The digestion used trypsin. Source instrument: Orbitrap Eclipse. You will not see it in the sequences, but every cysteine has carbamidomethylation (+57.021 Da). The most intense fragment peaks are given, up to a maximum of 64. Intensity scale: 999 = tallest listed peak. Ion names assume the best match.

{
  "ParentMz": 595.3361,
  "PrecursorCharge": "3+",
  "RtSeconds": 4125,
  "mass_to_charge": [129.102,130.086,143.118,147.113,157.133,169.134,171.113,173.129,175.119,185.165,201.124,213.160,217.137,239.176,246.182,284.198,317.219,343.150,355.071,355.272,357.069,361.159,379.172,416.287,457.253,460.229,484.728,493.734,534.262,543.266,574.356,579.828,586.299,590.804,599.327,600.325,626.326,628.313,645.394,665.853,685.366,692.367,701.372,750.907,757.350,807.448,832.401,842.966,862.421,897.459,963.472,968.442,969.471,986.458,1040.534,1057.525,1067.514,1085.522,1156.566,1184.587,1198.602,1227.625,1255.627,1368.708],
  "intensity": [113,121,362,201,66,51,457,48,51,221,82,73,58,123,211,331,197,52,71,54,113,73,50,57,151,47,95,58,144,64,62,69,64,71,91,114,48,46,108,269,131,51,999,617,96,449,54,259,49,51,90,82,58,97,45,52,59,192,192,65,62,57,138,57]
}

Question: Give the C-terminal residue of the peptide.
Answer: K (lysine).

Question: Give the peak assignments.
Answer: y1 +K = 147.113, y2 +V = 246.182, y3 +A = 317.219, y4 +V = 416.287, y6 +GT = 574.356, y7 +A = 645.394, y11²⁺ = 579.828, y13²⁺ +GD = 665.853, y14²⁺ +A = 701.372, y15²⁺ +V = 750.907, y16²⁺ +L = 807.448, y17²⁺ +A = 842.966, b2 +VA = 171.113, b3 +L = 284.198, b14 = 1368.708, y1-H2O = 129.102, y1-NH3 = 130.086, y14-H2O²⁺ = 692.367, a2 = 143.118, int TV-CO = 173.129, int LV-CO = 185.165, int TV = 201.124, int LV = 213.160

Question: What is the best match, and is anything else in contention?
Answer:
  VALVAGDRDIEAGTVAVK: 99%
Apparently also in the isolation window: LMLM(ox)VEPGAGR, 2+, precursor 595.31. Ions: y1 = 175.119, y5 = 457.253, y6 = 586.299, y7 = 685.366, y8 = 832.401